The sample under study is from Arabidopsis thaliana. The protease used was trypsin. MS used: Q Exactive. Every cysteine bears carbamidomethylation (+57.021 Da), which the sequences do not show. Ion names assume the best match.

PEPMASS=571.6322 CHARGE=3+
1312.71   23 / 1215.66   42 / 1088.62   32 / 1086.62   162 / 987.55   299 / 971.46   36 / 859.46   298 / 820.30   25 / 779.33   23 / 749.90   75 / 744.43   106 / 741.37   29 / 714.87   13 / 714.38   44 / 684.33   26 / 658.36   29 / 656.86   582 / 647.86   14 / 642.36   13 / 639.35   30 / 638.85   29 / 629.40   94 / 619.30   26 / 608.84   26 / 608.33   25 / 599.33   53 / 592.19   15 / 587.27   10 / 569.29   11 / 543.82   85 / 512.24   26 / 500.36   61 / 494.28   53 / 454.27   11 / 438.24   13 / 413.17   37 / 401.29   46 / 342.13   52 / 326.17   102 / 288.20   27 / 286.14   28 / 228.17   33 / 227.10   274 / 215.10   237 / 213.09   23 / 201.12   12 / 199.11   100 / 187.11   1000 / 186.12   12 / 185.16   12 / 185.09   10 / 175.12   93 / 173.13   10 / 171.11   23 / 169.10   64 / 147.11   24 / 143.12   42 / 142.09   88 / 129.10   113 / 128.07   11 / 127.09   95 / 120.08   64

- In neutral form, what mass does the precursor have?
  First m/z − 1.00728, then × 3: 1711.875 Da.

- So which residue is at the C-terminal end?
  Arginine [R].

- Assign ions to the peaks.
  175.12 y1+ +R, 288.20 y2+ +I, 401.29 y3+ +L, 500.36 y4+ +V, 629.40 y5+ +E, 744.43 y6+ +D, 859.46 y7+ +D, 987.55 y8+ +K, 494.28 y8++, 1086.62 y9+ +V, 543.82 y9++, 1215.66 y10+ +E, 608.33 y10++, 1312.71 y11+ +P, 656.86 y11++, 714.38 y12++ +D, 749.90 y13++ +A, 215.10 b2+ +DV, 286.14 b3+ +A, 599.33 y10-H2O++, 647.86 y11-H2O++, 741.37 y13-NH3++, 187.11 a2+, 143.12 int(VA-CO), 171.11 int(VA), 185.09 int(DP-CO), 199.11 int(PE-CO), 213.09 int(DP), 227.10 int(PE), 228.17 int(VK), 326.17 int(PEV), 342.13 int(DPE), 413.17 int(ADPE), 454.27 int(PEVK), 569.29 int(PEVKD), 684.33 int(PEVKDD), 608.84 y10++ M+1

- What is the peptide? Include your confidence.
  DVADPEVKDDEVLIR
Certainty: 99%
Next best: none close